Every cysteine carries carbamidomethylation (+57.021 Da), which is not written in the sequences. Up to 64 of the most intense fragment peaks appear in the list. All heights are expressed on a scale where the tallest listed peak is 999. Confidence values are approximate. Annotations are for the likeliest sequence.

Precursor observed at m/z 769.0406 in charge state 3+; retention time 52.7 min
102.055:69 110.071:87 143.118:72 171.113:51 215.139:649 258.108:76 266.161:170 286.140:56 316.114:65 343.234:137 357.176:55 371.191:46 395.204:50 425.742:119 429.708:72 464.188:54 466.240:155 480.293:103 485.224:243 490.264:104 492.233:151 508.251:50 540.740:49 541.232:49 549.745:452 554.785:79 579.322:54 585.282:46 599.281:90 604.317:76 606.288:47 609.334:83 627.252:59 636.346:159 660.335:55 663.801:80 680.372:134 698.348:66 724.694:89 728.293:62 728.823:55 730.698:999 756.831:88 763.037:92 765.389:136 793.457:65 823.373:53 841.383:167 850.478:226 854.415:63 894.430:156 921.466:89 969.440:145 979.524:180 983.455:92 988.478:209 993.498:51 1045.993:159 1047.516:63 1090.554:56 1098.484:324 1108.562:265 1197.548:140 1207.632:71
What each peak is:
m/z 102.055: Imm-E
m/z 110.071: Imm-H
m/z 143.118: int. GL-CO
m/z 171.113: int. GL
m/z 215.139: y2
m/z 258.108: int. QE
m/z 266.161: int. HK
m/z 316.114: int. EEG
m/z 343.234: y3
m/z 357.176: int. QEV
m/z 371.191: int. LQE
m/z 395.204: int. Q[Deamidated]HK
m/z 425.742: y8++
m/z 464.188: b5
m/z 466.240: int. AQ[Deamidated]HK
m/z 480.293: y4
m/z 485.224: b9++
m/z 490.264: y9++
m/z 540.740: b10-H2O++
m/z 541.232: b10-NH3++
m/z 549.745: b10++
m/z 554.785: y10++
m/z 599.281: b11++
m/z 604.317: y11++
m/z 609.334: y5
m/z 627.252: b6
m/z 663.801: b12++
m/z 680.372: y6
m/z 698.348: y19+++
m/z 728.293: b7
m/z 730.698: y20+++
m/z 756.831: b14++
m/z 763.037: precursor-H2O+++
m/z 793.457: y7
m/z 823.373: b8-H2O
m/z 841.383: b8
m/z 850.478: y8
m/z 921.466: y16++
m/z 969.440: b9
m/z 979.524: y9
m/z 1045.993: b19++
m/z 1090.554: y10-H2O
m/z 1098.484: b10
m/z 1108.562: y10
m/z 1197.548: b11
m/z 1207.632: y11
Best match: DPGGHYTLQEVEEGLAQ[Deamidated]HKPV
ID confidence: confident, 99%
Chemical formula: C101H153N27O35
Calculated mass: 2304.1022 Da
Cleavages seen: 17 of 20
From protein: Alanine--glyoxylate aminotransferase (AGXT, P21549)
Protein positions: 129-149
Measured neutral mass: 2304.100 Da

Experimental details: Sampled organism(s): Homo sapiens. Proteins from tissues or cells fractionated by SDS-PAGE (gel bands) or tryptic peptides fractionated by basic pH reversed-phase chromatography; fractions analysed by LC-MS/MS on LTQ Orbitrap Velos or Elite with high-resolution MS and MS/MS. Sample details: clinical group: histologically normal; time: adult; material: liver; extract: basic reversed-phase peptide fractionation; method: basic reversed-phase fractionation, LTQ Orbitrap Velos; fraction: 21. Fragmentation = HCD.